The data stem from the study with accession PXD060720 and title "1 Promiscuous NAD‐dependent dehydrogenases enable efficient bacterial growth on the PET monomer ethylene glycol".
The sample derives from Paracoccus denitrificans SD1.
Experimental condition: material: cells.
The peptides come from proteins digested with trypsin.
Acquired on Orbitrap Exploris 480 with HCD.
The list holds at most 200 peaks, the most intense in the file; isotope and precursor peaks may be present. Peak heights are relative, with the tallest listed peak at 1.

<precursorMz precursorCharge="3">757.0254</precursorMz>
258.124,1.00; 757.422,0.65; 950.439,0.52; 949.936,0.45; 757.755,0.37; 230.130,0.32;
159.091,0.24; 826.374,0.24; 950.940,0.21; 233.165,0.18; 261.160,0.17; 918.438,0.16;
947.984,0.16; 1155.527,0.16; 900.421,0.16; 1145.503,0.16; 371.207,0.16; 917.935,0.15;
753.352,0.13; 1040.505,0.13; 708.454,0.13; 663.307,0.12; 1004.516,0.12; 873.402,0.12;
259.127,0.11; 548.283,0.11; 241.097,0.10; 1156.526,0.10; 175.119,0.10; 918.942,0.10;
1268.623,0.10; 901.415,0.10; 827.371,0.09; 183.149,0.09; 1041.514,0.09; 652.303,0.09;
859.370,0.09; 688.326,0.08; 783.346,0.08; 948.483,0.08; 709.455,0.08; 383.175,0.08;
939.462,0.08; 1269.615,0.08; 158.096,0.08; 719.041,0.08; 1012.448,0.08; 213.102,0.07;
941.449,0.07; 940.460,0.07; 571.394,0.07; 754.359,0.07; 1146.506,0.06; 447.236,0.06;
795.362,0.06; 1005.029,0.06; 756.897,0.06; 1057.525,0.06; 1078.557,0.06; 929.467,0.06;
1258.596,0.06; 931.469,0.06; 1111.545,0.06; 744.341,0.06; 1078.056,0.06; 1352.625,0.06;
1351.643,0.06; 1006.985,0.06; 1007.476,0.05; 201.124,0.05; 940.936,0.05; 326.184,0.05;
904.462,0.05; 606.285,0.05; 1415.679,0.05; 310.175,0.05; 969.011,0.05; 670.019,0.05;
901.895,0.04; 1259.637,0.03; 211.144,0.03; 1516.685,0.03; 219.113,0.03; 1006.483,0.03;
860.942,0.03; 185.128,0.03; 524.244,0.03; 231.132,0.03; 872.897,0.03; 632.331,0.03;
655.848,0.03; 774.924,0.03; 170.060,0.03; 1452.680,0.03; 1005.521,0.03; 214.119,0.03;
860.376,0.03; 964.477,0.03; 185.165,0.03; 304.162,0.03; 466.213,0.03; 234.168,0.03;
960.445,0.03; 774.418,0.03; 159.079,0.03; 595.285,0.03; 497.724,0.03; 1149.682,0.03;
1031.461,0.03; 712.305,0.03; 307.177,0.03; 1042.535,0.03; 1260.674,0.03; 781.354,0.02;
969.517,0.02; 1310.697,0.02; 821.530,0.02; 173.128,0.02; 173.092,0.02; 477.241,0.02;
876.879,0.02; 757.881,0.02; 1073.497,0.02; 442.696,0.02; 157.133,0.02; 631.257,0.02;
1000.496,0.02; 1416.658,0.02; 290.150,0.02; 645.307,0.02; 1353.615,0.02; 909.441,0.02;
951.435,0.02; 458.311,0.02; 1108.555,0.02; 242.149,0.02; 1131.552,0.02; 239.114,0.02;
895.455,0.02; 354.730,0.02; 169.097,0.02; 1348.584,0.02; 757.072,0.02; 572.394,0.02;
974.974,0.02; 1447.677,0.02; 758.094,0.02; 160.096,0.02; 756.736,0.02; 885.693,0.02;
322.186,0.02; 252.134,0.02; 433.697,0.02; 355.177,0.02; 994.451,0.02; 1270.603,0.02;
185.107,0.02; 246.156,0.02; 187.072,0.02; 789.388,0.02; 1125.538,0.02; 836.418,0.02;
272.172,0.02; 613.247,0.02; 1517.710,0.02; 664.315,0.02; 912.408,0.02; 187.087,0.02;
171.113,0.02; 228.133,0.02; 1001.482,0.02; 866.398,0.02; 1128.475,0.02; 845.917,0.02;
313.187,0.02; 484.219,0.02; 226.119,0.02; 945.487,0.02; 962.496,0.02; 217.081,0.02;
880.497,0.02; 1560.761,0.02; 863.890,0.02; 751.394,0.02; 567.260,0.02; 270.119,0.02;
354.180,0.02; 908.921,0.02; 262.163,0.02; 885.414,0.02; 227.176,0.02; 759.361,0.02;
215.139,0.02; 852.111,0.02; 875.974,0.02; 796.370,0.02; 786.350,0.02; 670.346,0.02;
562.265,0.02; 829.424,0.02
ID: WALPGPMTM[Oxidation]IDTLYDTHYK
Match confidence: fair
Competing matches: WALPGPM[Oxidation]TMIDTLYDTHYK (speculative)
Protein's organism: Paracoccus denitrificans
Observed mass: 2268.054 Da
What each peak is (best match): AL-CO internal 157.133; imm. W 159.091; imm. W isotope 160.096; LP-CO internal 183.149; AL internal 185.128; LP internal 211.144; TL internal 215.139; DT internal 217.081; a2 230.130; a2 isotope 231.132; TH internal 239.114; PGP internal 252.134; b2 258.124; b2 isotope 259.127; y2 310.175; b3 371.207; PGPM internal 383.175; y3 447.236; PGPMT internal 484.219; y4 548.283; PGPMTM[Oxidation] internal 631.257; y5-H2O 645.307; y5 663.307; y5 isotope 664.315; y6 826.374; y6 isotope 827.371; b8-H2O 836.418; y14-H2O++ 863.890; y14++ 872.897; y16-CH4SO++ 917.935; y16-CH4SO++ isotope 918.438; y16-CH4SO++ 2nd isotope 918.942; y7 939.462; y7 isotope 940.460; y16-H2O++ 940.936; y16++ 949.936; y16++ isotope 950.439; y16++ 2nd isotope 950.940; y16++ 3rd isotope 951.435; y17++ 1006.483; y17++ isotope 1006.985; y8 1040.505; y8 isotope 1041.514; y9 1155.527; y9 isotope 1156.526; y10 1268.623; y11 1415.679; y12 1516.685
Likely interfering peptide: HSDALAGMTQINMFFENSTR (3+, m/z 757.35): y1 175.119; y4 477.241; b5 524.244; b6 595.285; y5 606.285; b7 652.303; y6 753.352; b8 783.346; y7 900.421; b10 1012.448; y8 1031.461; b11 1125.538; y9 1145.503; y10 1258.596